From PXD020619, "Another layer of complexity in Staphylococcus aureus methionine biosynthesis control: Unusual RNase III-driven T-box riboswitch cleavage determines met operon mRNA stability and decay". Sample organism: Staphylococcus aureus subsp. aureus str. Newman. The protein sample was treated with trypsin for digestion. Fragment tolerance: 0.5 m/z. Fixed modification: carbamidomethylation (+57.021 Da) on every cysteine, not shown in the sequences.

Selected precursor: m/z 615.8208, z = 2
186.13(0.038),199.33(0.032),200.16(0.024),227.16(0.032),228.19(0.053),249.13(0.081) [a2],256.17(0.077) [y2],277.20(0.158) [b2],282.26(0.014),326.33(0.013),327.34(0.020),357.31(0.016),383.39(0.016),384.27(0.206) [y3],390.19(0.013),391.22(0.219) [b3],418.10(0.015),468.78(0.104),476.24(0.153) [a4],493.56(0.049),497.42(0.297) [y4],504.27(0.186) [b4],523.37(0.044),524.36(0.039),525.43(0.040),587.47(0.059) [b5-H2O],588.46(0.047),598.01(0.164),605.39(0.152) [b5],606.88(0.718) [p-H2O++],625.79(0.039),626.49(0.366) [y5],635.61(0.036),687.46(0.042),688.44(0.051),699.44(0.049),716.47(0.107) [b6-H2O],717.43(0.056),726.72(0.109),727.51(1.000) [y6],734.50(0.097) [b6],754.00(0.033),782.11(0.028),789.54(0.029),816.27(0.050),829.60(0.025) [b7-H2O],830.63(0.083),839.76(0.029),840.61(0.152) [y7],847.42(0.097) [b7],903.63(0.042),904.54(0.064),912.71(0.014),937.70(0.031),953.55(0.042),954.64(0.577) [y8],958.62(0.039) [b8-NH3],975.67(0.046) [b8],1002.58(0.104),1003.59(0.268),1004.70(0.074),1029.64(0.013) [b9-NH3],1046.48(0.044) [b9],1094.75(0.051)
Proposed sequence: FENLTEIQAR(+10)
Confidence: near certain
Mods: a heavy SILAC label on R10
Formula: C47[13C]6H85N11[15N]4O18
Monoisotopic mass: 1229.6280 Da
Share of listed intensity explained: 70%
Bond coverage: 8 of 9
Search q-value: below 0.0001
Source protein: Uncharacterized protein (NWMN_2348, A0A0H3KAA6)
Residues: 97-106
Precursor neutral mass: 1229.627 Da